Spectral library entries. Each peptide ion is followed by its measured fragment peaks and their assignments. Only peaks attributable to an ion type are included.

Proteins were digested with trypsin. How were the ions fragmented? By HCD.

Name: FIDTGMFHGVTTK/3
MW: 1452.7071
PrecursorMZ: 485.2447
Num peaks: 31
104.053 82 imm. M
110.072 123 imm. H
120.081 999 imm. F
129.103 124 y1-H2O
130.087 115 y1-NH3
147.113 154 y1
183.113 58 internal VT-H2O
189.087 66 internal DT-CO
195.087 25 internal HG
199.072 65 internal DT-H2O
201.124 28 internal VT
217.082 30 internal DT
229.118 30 internal ID
230.150 23 y2-H2O
233.165 370 a2
248.161 70 y2
256.093 102 internal DTG-H2O
261.160 46 b2
274.104 75 internal DTG
294.157 22 internal HGV
321.684 28 y6(2+)
349.208 57 y3
395.217 37 y7(2+)
489.248 51 y9(2+)
505.298 97 y5
539.771 50 y10(2+)
588.278 33 y11-H2O(2+)
597.284 68 y11(2+)
642.358 83 y6
789.425 87 y7
977.487 51 y9
Confidence: secure

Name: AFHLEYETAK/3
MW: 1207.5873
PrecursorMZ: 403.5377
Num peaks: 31
84.045 351 imm. E-H2O
84.082 468 imm. K-NH3
86.097 999 imm. L/I
102.056 463 imm. E
110.072 735 imm. H
120.081 549 imm. F
129.103 483 y1-H2O
130.087 411 y1-NH3
136.076 960 imm. Y
147.113 656 y1
191.118 76 a2
200.139 64 y2-H2O
201.123 56 y2-NH3
218.150 276 y2
223.156 88 internal HL-CO
251.151 152 internal HL
257.139 99 internal FH-CO
265.119 54 internal EY-CO
285.135 387 internal FH
293.114 58 internal EY
319.198 359 y3
338.160 111 b3-H2O
356.172 458 b3
398.220 99 internal FHL
430.230 194 y4-H2O
448.241 165 y4
469.256 138 b4
495.749 126 y8(2+)
598.299 208 b5
611.306 98 y5
853.430 128 y7
Confidence: secure

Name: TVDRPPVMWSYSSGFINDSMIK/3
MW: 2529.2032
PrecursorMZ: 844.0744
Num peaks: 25
197.129 184 internal PV
201.124 242 b2
228.135 214 internal IN
230.077 558 internal ND
260.196 200 y2
298.139 169 b3-H2O
343.162 166 internal IND
472.253 337 b4
478.272 294 y4
593.296 253 y5
701.336 165 b12-H2O(2+)
707.338 836 y6
737.429 217 a7
765.432 592 b7
820.422 548 y7
868.468 243 a8
896.462 999 b8
967.494 292 y8
1024.518 737 y9
1082.544 341 b9
1111.551 604 y10
1151.565 642 b10-H2O
1169.585 525 b10
1198.577 753 y11
1361.654 292 y12
Confidence: secure

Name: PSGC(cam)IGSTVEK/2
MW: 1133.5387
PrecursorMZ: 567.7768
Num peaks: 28
84.045 621 imm. E-H2O
84.082 332 imm. K-NH3
86.097 313 imm. L/I
102.055 276 imm. E
129.103 458 y1-H2O
130.087 298 y1-NH3
133.043 181 imm. C(cam)
147.113 525 y1
157.097 925 a2
167.082 268 b2-H2O
185.092 694 b2
224.103 215 b3-H2O
242.114 163 b3
258.145 441 y2-H2O
276.156 404 y2
305.092 162 internal SGC(cam)
374.150 164 a4
375.224 163 y3
388.166 140 internal GC(cam)IG
402.144 379 b4
476.273 162 y4
515.227 141 b5
563.303 136 y5
620.325 774 y6
733.411 361 y7
742.318 138 b8-H2O
950.461 571 y9
1037.493 999 y10
Confidence: secure

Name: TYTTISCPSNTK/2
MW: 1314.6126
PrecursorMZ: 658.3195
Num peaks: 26
129.103 69 y1-H2O
130.087 56 y1-NH3
136.076 185 imm. Y
147.113 70 y1
157.098 32 internal PS-CO
185.092 126 internal PS
203.103 51 internal TT
237.124 999 a2
248.161 35 y2
265.119 349 b2
299.136 52 internal PSN
303.132 32 internal SNT
348.156 80 b3-H2O
362.205 49 y3
366.166 50 b3
400.185 42 internal PSNT
449.201 105 b4-H2O
528.283 32 y5-H2O
529.264 58 y5-NH3
546.289 332 y5
649.300 127 y6
718.322 40 y7-H2O
736.330 432 y7
849.414 159 y8
950.461 154 y9
1051.510 195 y10
Confidence: probable

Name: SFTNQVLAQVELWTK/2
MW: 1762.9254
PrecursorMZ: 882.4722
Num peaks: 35
129.102 146 y1-H2O
147.113 129 y1
159.092 209 imm. W
198.087 100 internal TN-H2O
200.140 79 internal QV-CO
207.113 544 a2
216.098 187 internal TN
228.134 153 internal QV
235.108 588 b2
243.109 227 internal NQ
243.133 78 internal EL
248.160 304 y2
313.188 107 internal LAQ
318.147 98 b3-H2O
336.156 172 b3
342.175 88 internal NQV
344.156 240 internal TNQ
432.188 144 b4-H2O
434.241 472 y3
443.228 88 internal TNQV
450.201 124 b4
547.322 286 y4
560.246 88 b5-H2O
561.233 185 b5-NH3
578.259 196 b5
660.302 116 b6-NH3
676.362 172 y5
775.438 248 y6
886.482 114 y7-NH3
903.499 223 y7
974.535 704 y8
1070.587 98 y9-NH3
1087.618 999 y9
1186.682 409 y10
1314.752 150 y11
Confidence: secure